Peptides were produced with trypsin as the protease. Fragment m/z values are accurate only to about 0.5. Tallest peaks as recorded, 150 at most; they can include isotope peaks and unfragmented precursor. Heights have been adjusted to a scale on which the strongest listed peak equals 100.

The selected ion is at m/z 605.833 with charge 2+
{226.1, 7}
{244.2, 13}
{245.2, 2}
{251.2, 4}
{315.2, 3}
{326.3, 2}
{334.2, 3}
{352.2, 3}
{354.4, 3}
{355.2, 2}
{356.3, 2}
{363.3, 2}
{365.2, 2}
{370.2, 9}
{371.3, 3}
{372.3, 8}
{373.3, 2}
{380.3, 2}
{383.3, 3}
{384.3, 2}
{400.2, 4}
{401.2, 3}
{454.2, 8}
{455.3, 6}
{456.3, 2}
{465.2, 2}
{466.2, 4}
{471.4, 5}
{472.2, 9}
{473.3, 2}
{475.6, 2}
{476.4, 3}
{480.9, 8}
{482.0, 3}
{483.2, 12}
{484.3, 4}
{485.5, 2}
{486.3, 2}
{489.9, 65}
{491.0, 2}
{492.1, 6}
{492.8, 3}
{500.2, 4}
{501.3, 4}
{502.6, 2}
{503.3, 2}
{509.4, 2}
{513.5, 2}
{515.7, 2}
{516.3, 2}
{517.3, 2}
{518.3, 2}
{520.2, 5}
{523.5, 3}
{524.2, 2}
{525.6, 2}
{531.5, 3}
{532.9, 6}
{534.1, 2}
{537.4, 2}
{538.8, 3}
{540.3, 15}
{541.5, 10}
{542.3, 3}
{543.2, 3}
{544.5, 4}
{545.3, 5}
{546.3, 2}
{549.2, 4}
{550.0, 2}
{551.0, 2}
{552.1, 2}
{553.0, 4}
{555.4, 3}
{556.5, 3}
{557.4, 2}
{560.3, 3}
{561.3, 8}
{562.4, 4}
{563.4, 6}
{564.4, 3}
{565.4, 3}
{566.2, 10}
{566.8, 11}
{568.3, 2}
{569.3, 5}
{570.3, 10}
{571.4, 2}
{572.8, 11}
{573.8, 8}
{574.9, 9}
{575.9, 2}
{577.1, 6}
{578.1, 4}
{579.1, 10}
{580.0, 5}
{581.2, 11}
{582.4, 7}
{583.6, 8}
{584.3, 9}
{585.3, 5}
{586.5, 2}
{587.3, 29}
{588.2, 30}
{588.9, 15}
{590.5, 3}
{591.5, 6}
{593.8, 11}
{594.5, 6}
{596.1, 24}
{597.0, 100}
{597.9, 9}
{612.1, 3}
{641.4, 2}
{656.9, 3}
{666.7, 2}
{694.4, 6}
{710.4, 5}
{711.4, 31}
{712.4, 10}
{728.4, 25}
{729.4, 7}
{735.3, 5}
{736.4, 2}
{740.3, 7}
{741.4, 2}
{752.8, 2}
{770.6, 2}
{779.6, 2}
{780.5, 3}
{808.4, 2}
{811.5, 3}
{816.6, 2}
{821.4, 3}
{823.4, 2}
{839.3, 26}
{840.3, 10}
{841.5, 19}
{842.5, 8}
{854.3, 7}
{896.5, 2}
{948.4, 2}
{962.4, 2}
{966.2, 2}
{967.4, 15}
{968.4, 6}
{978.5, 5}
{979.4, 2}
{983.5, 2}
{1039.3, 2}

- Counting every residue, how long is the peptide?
  The peptide has 10 residues.

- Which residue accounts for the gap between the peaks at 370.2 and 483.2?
  The spacing comes out at 113.0. That corresponds to leucine or isoleucine (L/I), residue mass 113.1.

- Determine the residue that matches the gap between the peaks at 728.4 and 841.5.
  Subtraction gives 113.1, which matches the residue mass of leucine or isoleucine (L/I) (113.1).

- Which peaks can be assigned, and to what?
  244.2 (y2 +PK), 372.3 (y3 +K), 471.4 (y4 +V), 728.4 (y6 +EQ), 841.5 (y7 +L), 978.5 (y8 +H), 489.9 (y8 2+), 540.3 (y9 2+ +T), 370.2 (b3 +MTH), 483.2 (b4 +L), 740.3 (b6 +EQ), 839.3 (b7 +V), 967.4 (b8 +K), 226.1 (y2-H2O), 454.2 (y4-NH3), 711.4 (y6-NH3), 823.4 (y7-H2O), 480.9 (y8-H2O 2+), 821.4 (b7-H2O), 597.0 (precursor-H2O 2+), 371.3 (b3 M+1), 373.3 (y3 M+1), 484.3 (b4 M+1), 712.4 (y6-NH3 M+1), 729.4 (y6 M+1), 741.4 (b6 M+1), 840.3 (b7 M+1), 842.5 (y7 M+1), 968.4 (b8 M+1), 979.4 (y8 M+1)

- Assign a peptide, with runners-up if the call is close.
  MTHLEQVKPK
How sure: 99%